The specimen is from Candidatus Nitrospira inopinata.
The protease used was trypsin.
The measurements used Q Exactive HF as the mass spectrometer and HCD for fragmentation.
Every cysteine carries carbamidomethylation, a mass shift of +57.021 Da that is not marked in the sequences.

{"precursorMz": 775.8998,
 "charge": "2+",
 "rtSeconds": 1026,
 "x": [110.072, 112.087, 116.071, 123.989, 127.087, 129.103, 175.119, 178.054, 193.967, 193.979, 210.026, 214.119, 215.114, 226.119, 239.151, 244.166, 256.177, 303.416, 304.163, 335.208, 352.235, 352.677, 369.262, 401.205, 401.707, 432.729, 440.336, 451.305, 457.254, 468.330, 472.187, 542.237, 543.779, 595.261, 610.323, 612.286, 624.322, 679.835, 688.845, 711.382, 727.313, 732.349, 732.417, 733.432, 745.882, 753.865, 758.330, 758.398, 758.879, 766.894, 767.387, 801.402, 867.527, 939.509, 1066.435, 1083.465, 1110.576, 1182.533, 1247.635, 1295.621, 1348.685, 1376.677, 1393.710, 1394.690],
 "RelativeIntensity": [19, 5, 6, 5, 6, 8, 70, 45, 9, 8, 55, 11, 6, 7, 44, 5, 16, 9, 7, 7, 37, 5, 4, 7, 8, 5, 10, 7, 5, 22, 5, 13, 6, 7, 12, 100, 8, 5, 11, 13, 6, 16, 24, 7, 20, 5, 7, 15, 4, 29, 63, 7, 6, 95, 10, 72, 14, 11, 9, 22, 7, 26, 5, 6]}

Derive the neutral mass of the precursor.
Neutral mass = 2 × (m/z − 1.00728) = 1549.785 Da.

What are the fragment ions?
y1 = 175.119; y2 = 304.163; y6 = 612.286; y7 = 727.313; y10 = 1083.465; y10^2 = 542.237; y11 = 1182.533; y12 = 1295.621; b2 = 256.177; b3 = 369.262; b4 = 468.330; b8 = 939.509; b11 = 1110.576; b12 = 1247.635; b12^2 = 624.322; b13 = 1376.677; b13^2 = 688.845; y6-17 = 595.261; y10-17 = 1066.435; b2-17 = 239.151; b3-17 = 352.235; b4-17 = 451.305; b13-18^2 = 679.835; a4 = 440.336; a13 = 1348.685; precursor-18^2 = 766.894; precursor-17^2 = 767.387; internal PQ = 226.119; internal PQMD = 472.187; imm H = 110.072; imm R-17 = 112.087

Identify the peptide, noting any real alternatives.
VRLVPQMDGGGHER (firm, 99%)

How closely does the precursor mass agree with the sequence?
Expected m/z 775.8964; deviation +4.3 ppm.

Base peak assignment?
For m/z 612.286, the assignment is y6: the last 6 residues (GGGHER), charge 1+.